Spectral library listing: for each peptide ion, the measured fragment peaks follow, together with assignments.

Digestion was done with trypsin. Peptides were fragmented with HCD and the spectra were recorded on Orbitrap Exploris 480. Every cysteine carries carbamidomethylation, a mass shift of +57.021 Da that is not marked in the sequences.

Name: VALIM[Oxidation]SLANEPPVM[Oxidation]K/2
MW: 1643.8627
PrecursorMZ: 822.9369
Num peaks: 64
120.0811 20
129.1022 39 y1-H2O
130.0859 17 y1-NH3
136.0755 36
143.1180 24 a2
147.1126 23 y1
159.0917 25
171.1131 62 b2
175.1191 69
180.1017 14
186.0871 16
199.1802 17
201.1223 12
204.1343 23
216.0970 13
228.1332 25
228.9662 19
239.1750 20
261.1585 12
284.1964 63 b3
285.1547 20
294.1471 23 y2
311.1692 11
321.1526 12
378.1638 17
440.2132 14
458.2243 13
459.2281 14
472.2163 12
487.2450 13
491.2621 12
523.3243 39 y5-CH4SO
579.2891 12
580.2958 12
581.2994 14
582.2984 16
587.3232 100 y5
605.2903 14
779.3580 12
780.3844 32
805.4296 19
806.4178 70
807.3939 36
814.4126 11 p-NH3++
831.4064 18
838.4376 13
901.4415 15 y8
902.4501 25
949.4660 16
950.4799 34
970.5392 20
1023.4477 12
1037.5597 12 y10-CH4SO
1038.5500 17
1048.5305 10
1049.5396 18
1101.5562 14 y10
1102.5688 25
1103.5450 13
1120.6023 23
1184.5840 15
1185.5936 25
1248.6145 17 y11
1249.6222 25 y11 iso1
Estimated probability: 99%

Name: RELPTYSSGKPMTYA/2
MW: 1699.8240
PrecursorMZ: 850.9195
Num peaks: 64
124.4003 5
129.1021 23
136.0757 7 imm. Y
153.1023 10
186.1234 9 internal GK
201.1053 20 internal PM-CO
228.9798 3
229.1001 23 internal PM
237.1230 13 internal TY-CO
253.1179 8 y2
265.1178 15 internal TY
286.1539 5 b2
312.1367 12 internal PMT-H2O
330.1478 30 internal PMT
354.1658 8 y3
371.2402 6 a3
399.2351 19 b3
465.2169 5
475.2004 6
493.2113 8 internal PMTY
564.2471 8 y5-H2O
582.2585 35 y5
597.3349 8 b5
602.2999 4
603.3110 7
608.8192 16 b11++
636.3394 5
660.3409 4
674.3400 5 b12++
674.8398 6 b12++ iso1
710.8648 4
711.3635 6
715.8579 8 b13-H2O++
716.3619 9 b13-H2O++ iso1
721.3513 4
722.3868 5
724.8629 5 b13++
732.4028 6 a6
750.3847 13
760.3964 17 b6
787.4053 4
792.3964 9
797.3903 4 b14-H2O++
797.8901 4 b14-H2O++ iso1
806.3965 5 b14++
806.8967 7 b14++ iso1
815.4042 3
819.4381 3 a7
833.4380 5
834.4276 8
841.9138 8 p-H2O++
842.4114 11 p-NH3++
847.4304 15 b7
906.4693 4 a8
934.4628 14 b8
963.4891 4 a9
991.4833 27 b9
1008.5094 57
1102.5535 10 b10-NH3
1119.5780 100 b10
1220.6243 4
1282.6401 5
1319.6831 4 a12
1347.6686 4 b12
Estimated probability: 99%

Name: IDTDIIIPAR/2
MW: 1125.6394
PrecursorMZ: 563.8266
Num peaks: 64
120.0813 9
129.1024 9
136.0761 6
143.1191 3
147.1132 5
165.1030 3
169.0971 5 internal PA
169.1344 3
175.1192 26 y1
183.1138 10
183.1499 9 internal IP-CO
186.1244 3
189.0876 5 internal DT-CO
199.0716 4 internal DT-H2O
199.1810 5 internal II-CO
201.1232 31 a2
211.1443 7 internal IP
217.0830 16 internal DT
227.1765 7 internal II
228.9596 5
228.9900 11
229.1184 55 b2
233.1328 9
233.1637 3
266.1499 2
278.1871 5
284.1602 3
297.1825 4
302.1715 3 a3
312.1567 5 b3-H2O
314.0980 11 internal DTD-H2O
318.1784 3
326.1823 27 y3-NH3
330.1662 13 b3
332.1103 17 internal DTD
342.2030 6 internal DII
343.2089 57 y3
383.1573 2
399.1882 4
417.1982 5 a4
425.2061 3
427.1819 11 b4-H2O
428.1941 2
439.2682 2 y4-NH3
443.2520 4 internal TDII
445.1931 28 b4
450.1976 3
456.2921 50 y4
512.2736 4
530.2864 6 a5
540.2698 3 b5-H2O
548.3263 3
558.2797 8 b5
569.3771 100 y5
578.2914 5
579.2939 5
682.4609 55 y6
797.4865 33 y7
898.5390 40 y8
995.5541 12 y9-H2O
996.5453 5 y9-NH3
1013.5626 47 y9
1118.6216 3
1119.5957 2
Estimated probability: 99%

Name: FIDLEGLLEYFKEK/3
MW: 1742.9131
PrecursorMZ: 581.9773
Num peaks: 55
120.0694 4
120.0806 100 imm. F
129.1019 15 y1-H2O
130.0860 4 y1-NH3
136.0755 5 imm. Y
147.1135 5 y1
183.1135 3
187.0712 3 internal EG
201.1230 43 internal ID-CO
215.1390 5 internal LE-CO
228.9634 10
228.9955 11
229.1181 20 internal ID
233.1645 61 a2
240.1325 3
243.1340 8 internal LE
251.1407 2
258.1461 3 y2-H2O
261.1594 7 b2
268.1652 4
276.1721 3 internal FK
286.1399 2
300.1570 9 internal LEG
328.1497 4
339.2047 3
342.2053 3 internal IDL
358.1624 4 internal DLE
376.1880 8 b3
404.2490 11 y3
404.5208 2
406.2056 2
415.1818 12 internal DLEG
426.2242 3
478.7591 3 y7++
500.2705 3
528.2692 4
551.3223 11 y4
619.3218 3 y10-H2O++
628.3337 3 y10++
679.3021 2
684.8724 3 y11++
685.3807 3
714.3839 16 y5
742.1852 2
742.3776 3 y12++
810.4015 4
825.4152 4 y6-H2O
843.4186 19 y6
844.4326 4
956.5134 21 y7
1069.5914 5 y8
1126.6172 20 y9
1201.5729 3
1255.6664 10 y10
1256.6544 6
Estimated probability: 99%